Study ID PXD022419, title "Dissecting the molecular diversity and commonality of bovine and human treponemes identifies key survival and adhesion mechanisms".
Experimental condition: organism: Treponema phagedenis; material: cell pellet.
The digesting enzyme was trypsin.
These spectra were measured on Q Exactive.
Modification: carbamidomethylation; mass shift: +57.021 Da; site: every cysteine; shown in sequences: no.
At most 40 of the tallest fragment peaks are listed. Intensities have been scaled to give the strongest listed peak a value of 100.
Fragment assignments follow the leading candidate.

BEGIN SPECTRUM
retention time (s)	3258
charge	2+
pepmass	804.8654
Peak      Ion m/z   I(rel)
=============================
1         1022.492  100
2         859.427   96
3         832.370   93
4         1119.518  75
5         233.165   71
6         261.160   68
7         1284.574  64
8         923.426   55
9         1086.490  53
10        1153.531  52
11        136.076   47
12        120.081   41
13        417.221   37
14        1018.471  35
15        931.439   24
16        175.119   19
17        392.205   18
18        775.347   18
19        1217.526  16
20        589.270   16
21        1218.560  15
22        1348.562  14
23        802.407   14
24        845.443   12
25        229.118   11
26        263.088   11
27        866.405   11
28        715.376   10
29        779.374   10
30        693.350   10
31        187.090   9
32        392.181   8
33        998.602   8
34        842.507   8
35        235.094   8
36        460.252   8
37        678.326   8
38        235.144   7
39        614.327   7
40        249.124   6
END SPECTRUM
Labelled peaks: 175.119 is y1 +R, 460.252 is y4 +GID, 678.326 is y6 +AM[+15.9949], 779.374 is y7 +T, 866.405 is y8 +S, 923.426 is y9 +G, 1086.490 is y10 +Y, 1217.526 is y11 +M, 1348.562 is y12 +M, 261.160 is b2 +FI, 392.205 is b3 +M, 589.270 is y5-H2O, 614.327 is y6-CH4SO, 715.376 is y7-CH4SO, 802.407 is y8-CH4SO, 859.427 is y9-CH4SO, 1022.492 is y10-CH4SO, 1153.531 is y11-CH4SO, 1284.574 is y12-CH4SO, 233.165 is a2, 120.081 is imm(F), 136.076 is imm(Y)
Sequence: FIMMYGSTAM[+15.9949]GIDR 99%
Modifications: oxidation on M10; Calculated mass: 1607.7146 Da; Mass error: +1.0 ppm; Matched intensity: 67%; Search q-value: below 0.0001; Measured neutral mass: 1607.716 Da